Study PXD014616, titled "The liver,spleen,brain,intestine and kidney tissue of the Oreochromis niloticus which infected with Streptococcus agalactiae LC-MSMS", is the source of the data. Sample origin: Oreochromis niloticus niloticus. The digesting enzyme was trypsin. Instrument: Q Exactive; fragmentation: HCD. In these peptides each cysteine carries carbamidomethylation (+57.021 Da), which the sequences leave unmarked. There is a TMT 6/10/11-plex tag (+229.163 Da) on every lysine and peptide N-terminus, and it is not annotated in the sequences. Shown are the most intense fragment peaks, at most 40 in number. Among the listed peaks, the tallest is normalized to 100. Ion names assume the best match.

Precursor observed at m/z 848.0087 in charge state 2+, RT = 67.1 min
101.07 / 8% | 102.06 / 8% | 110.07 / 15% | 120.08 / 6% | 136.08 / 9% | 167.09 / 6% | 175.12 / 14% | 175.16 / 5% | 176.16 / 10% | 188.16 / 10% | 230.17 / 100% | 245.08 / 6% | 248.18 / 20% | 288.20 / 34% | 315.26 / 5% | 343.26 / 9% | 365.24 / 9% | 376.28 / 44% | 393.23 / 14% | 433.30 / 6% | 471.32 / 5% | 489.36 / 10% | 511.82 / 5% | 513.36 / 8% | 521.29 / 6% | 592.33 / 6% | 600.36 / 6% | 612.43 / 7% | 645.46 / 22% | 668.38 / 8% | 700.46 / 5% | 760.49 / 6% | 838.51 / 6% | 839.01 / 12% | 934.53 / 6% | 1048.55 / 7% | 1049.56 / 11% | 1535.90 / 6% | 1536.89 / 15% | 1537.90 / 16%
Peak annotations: 376.28 [y(1)] | 489.36 [y(2)] | 343.26 [b(1)] | 471.32 [b(2)] | 600.36 [b(3)] | 315.26 [a(1)] | 839.01 [prec-18(2+)] | 101.07 [imm Q] | 102.06 [imm E] | 136.08 [imm Y] | 230.17 [cleaved tag]
Match: LQEYTQTILK
How sure: 99%
Error: +0.5 ppm
Matched intensity: 42%
Protein match: Calretinin (CALB2, I3JYT1)
Protein positions: 152-161
Taxon: Oreochromis niloticus
Measured neutral mass: 1694.003 Da